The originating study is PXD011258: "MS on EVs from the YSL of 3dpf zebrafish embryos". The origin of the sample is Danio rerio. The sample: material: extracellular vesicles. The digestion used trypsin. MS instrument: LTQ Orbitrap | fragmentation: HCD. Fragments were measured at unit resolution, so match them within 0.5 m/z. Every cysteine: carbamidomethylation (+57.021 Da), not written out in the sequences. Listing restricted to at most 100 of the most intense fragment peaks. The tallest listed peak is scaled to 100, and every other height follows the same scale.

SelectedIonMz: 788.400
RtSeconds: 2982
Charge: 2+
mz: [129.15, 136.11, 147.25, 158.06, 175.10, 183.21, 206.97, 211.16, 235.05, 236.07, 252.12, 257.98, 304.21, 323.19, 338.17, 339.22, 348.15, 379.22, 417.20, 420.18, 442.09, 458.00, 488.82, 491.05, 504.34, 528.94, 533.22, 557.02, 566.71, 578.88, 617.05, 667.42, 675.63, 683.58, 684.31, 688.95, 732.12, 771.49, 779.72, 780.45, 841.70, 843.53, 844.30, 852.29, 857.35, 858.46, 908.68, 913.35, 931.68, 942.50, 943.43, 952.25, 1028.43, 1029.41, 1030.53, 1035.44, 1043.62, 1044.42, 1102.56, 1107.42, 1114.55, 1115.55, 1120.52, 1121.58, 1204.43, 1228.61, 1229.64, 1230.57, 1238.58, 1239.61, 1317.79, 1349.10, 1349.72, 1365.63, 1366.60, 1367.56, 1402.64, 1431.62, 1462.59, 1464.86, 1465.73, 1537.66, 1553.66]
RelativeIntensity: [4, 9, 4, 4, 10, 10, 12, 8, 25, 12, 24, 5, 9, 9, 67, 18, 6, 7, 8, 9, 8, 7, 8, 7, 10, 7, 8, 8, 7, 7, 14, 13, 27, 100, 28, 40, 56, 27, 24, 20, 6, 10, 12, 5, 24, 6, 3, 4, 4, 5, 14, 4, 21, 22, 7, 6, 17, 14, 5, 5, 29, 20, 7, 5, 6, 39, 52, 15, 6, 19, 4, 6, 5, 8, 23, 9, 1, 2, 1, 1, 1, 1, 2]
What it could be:
1) IPHNATVQVYDYR, 0.99
Mods: none
Theoretical neutral mass: 1574.7841 Da
Share of listed intensity explained: 41%
Backbone bonds with an ion: 7 of 12
Annotated peaks:
136.11	immonium Y
158.06	y1-NH3
175.10	y1
183.21	a2
211.16	b2
338.17	y2
348.15	b3
533.22	b5
683.58	y11++
732.12	y12++
779.72	parent-H2O++
843.53	y6 or b8-H2O
844.30	b8-NH3
943.43	b9-NH3
1043.62	y8
1044.42	y8 13C
1114.55	y9
1115.55	y9 13C
1228.61	y10
1238.58	b11
1365.63	y11